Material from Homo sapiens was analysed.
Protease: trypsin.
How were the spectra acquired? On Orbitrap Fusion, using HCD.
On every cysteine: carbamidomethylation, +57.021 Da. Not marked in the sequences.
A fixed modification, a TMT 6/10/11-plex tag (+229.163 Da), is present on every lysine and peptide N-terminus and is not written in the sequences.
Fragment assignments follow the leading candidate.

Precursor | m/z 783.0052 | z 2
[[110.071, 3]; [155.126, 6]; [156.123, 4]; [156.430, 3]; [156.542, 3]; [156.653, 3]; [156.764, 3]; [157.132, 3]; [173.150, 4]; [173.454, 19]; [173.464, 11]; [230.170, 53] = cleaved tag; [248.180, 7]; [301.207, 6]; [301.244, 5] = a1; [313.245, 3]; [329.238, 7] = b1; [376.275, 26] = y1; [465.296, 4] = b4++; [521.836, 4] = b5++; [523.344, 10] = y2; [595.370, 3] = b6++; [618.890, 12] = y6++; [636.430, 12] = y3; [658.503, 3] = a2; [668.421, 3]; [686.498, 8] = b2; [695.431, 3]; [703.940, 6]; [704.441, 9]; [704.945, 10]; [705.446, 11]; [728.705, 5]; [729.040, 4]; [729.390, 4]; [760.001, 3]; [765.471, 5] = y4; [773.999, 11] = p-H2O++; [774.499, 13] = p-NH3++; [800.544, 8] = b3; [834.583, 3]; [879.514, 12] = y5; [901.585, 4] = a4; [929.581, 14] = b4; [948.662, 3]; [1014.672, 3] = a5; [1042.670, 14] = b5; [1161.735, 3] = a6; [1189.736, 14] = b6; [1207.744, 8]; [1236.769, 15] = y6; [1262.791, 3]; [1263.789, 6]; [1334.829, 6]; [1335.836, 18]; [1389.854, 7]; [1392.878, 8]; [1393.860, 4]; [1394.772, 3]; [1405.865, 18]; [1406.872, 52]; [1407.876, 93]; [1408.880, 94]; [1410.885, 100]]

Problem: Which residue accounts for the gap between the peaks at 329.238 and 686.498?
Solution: The interval measures 357.260 and matches lysine (K) with a TMT 6/10/11-plex tag, residue mass 357.258.

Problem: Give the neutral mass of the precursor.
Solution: 1563.996 Da, from (m/z − 1.00728) × 2.

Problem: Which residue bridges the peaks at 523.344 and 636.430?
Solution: It works out to 113.086, which fits leucine or isoleucine (L/I) (residue mass 113.084).

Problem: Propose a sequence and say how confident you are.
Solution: VKNELFK
Chance of being right: 99%